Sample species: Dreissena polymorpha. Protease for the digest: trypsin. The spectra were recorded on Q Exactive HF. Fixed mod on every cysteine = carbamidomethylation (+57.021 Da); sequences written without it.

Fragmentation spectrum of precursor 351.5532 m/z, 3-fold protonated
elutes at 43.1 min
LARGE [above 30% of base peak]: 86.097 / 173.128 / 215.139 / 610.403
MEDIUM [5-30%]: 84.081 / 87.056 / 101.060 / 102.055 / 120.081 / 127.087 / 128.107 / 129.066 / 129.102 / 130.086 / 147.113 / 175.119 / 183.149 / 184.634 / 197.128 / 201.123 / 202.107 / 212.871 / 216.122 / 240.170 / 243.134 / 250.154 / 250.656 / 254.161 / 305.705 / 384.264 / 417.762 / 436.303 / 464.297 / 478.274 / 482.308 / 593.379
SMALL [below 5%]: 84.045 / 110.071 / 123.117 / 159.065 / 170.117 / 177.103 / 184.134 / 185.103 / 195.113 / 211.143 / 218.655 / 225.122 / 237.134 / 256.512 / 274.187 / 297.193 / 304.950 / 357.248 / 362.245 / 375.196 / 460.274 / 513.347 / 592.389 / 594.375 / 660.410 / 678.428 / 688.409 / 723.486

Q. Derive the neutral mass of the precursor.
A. By the relation M = (m/z − 1.00728) × 3, M is 1051.638 Da.

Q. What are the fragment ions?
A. 147.113 (y1 +K); 357.248 (y3 +PI); 513.347 (y4 +R); 610.403 (y5 +P); 305.705 (y5^2+); 723.486 (y6 +I); 362.245 (y6^2+); 201.123 (b2 +SL); 129.102 (y1-H2O); 130.086 (y1-NH3); 593.379 (y5-NH3); 297.193 (y5-NH3^2+); 417.762 (y7-H2O^2+); 173.128 (a2); 183.149 (internal IP-CO); 211.143 (internal IP); 215.139 (internal LE-CO); 225.122 (internal LE-H2O); 243.134 (internal LE); 254.161 (internal PR); 464.297 (internal IPRP); 84.045 (imm E-H2O); 84.081 (imm K-NH3); 86.097 (imm L/I); 102.055 (imm E)

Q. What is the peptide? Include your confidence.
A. SLEIPRPIK - very high

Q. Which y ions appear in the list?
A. y1, y3, y4, y5 and y6.

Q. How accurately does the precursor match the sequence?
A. The error is -1.1 ppm relative to the theoretical m/z of 351.5536.

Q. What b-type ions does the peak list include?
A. b2.

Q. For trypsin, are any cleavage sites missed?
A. Count: 0.